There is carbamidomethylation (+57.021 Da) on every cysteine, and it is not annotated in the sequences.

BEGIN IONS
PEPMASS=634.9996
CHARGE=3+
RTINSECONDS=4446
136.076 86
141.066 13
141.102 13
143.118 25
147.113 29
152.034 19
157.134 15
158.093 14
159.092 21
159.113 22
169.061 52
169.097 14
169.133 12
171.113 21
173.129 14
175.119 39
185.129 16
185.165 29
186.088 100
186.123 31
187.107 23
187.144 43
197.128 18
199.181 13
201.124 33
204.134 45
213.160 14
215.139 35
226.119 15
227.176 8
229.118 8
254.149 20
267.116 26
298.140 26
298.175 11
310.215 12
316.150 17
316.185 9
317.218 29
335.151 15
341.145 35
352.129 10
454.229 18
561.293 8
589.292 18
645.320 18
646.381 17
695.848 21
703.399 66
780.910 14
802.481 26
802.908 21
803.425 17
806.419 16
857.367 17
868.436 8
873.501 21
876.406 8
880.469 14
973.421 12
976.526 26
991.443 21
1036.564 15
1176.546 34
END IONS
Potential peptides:
1) GQLTLTIGKDWEEDIGK | 0.99
Modified residues: none; Molecular formula: C84H135N21O29; Mass error: +1.8 ppm; Bonds covered: 11 of 16; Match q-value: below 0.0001; Stretches of unproven order: G1-Q2, T4-L5, G8-K9, W11-E12, E13-D14
Fragment assignments:
147.113: y1
158.093: a2
159.092: immonium W
159.113: y3 2+
169.061: b2-NH3
186.088: b2
186.123: y2-H2O
187.107: y2-NH3
204.134: y2
298.175: int. TLT-H2O
316.185: int. TLT
317.218: y3
561.293: y5
645.320: y11 2+
695.848: y12 2+
802.908: y14 2+
876.406: y7
973.421: y8-H2O
991.443: y8
1176.546: y10

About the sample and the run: In terms of species, the sample is from Myxococcus xanthus DK 1622. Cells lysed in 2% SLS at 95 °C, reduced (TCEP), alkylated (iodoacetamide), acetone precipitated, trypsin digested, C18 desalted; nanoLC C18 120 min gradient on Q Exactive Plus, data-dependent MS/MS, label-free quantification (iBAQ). The sample: strain: DK1622 derivative. Protease used: trypsin.